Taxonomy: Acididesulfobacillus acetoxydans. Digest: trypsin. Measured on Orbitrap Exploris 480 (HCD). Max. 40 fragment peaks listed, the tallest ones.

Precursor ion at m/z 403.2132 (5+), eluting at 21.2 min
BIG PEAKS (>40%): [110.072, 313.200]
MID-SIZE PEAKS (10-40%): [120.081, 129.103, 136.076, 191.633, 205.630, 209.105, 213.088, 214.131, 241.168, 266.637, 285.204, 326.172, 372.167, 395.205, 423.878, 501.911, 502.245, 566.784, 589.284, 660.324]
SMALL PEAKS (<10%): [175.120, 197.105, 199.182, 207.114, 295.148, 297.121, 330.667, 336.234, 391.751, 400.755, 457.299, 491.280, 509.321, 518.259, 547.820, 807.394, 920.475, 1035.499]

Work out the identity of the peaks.
110.07 = immonium H; 120.08 = immonium F; 136.08 = immonium Y; 175.12 = y1; 197.11 = b2-NH3; 205.63 = b4++; 209.11 = internal AH; 213.09 = internal PD; 214.13 = b2; 266.64 = y4++; 285.20 = a3; 295.15 = y5++; 313.20 = b3; 326.17 = internal PDL; 330.67 = y6++; 372.17 = internal YAH; 395.21 = y3; 423.88 = y11+++; 501.91 = y13+++; 502.25 = y13+++ iso1; 509.32 = b5; 518.26 = y9++; 566.78 = y10++; 589.28 = y5; 660.32 = y6; 807.39 = y7; 920.48 = y8; 1035.50 = y9

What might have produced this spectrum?
GRVPVYAHPDLFAGHYGR [0.99]